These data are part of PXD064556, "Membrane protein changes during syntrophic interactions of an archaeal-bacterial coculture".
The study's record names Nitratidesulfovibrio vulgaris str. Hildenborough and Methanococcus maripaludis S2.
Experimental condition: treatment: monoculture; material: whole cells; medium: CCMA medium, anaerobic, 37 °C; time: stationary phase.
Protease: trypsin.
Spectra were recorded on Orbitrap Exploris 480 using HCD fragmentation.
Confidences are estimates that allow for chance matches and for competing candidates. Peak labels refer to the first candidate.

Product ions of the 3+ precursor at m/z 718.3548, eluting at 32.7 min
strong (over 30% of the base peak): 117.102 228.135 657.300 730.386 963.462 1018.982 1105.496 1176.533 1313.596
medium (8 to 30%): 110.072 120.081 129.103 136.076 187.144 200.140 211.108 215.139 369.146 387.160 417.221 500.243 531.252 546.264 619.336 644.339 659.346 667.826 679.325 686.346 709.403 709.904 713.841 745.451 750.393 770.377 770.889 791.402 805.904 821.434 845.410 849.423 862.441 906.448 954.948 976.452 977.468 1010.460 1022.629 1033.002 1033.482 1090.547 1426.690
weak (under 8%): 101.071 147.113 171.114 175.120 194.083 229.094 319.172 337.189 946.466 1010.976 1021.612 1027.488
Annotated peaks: immonium Q (101.071), immonium H (110.072), y1 (175.120), a2 (200.140), b2-NH3 (211.108), b2 (228.135), int(NN) (229.094), int(NNSA) (387.160), y4 (417.221), y5 (546.264), y12^2+ (657.300), y6 (659.346), y13^2+ (713.841), y7 (730.386), y14^2+ (770.377), y15^2+ (805.904), y8 (845.410), y16^2+ (849.423), y17^2+ (906.448), y18-NH3^2+ (954.948), y18^2+ (963.462), y9 (976.452), y19-NH3^2+ (1018.982), y19^2+ (1027.488), y10 (1105.496), y11 (1176.533), y12 (1313.596), y13 (1426.690)
First choice: VQNNSAILHAEMDALENAGR (confidence 99%)
Molecular formula: C88H145N29O32S
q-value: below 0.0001
Protein: Cytidine/deoxycytidylate deaminase, zinc-binding region related protein (MMP0869, Q6LYW6)
Position in protein: 38-57
Protein's organism: Methanococcus maripaludis